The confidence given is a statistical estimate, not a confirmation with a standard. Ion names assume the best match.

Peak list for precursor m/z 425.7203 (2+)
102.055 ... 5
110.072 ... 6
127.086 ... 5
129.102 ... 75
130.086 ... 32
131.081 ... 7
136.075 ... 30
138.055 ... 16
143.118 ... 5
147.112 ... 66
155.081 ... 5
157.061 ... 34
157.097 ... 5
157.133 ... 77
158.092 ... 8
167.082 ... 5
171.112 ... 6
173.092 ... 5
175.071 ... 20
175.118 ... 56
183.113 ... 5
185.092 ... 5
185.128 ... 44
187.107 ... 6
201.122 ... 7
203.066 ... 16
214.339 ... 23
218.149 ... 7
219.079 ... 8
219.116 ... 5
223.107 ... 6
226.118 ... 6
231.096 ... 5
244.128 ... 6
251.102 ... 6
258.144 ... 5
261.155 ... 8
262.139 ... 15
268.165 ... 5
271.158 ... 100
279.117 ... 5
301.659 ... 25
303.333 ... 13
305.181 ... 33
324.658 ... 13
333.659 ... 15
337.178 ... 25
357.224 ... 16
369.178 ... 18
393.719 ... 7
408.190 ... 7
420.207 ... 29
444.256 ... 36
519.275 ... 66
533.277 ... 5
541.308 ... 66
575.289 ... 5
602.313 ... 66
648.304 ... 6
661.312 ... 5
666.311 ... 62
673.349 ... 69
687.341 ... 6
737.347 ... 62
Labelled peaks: 147.112 y1 +K, 218.149 y2 +A, 305.181 y3 +S, 420.207 y4 +D, 519.275 y5 +V, 666.311 y6 +M[Oxidation], 333.659 y6++, 737.347 y7 +A, 369.178 y7++, 185.128 b2 +LA, 129.102 y1-H2O, 130.086 y1-NH3, 201.122 y2-NH3, 602.313 y6-CH4SO, 648.304 y6-H2O, 301.659 y6-CH4SO++, 673.349 y7-CH4SO, 337.178 y7-CH4SO++, 268.165 b3-CH4SO, 157.133 a2, 393.719 precursor-CH4SO++
Candidate sequences:
  LAM[Oxidation]VDSAK | confident, 99%
Elemental formula: C35H63N9O13S; Precursor mass error: -0.7 ppm; Intensity explained: 56%; Bond coverage: 7 of 7; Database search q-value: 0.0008; Observed mass: 849.426 Da; Residues whose order the peaks leave open: none

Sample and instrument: Enzyme used for proteolysis: trypsin. Instrument: Q Exactive HF.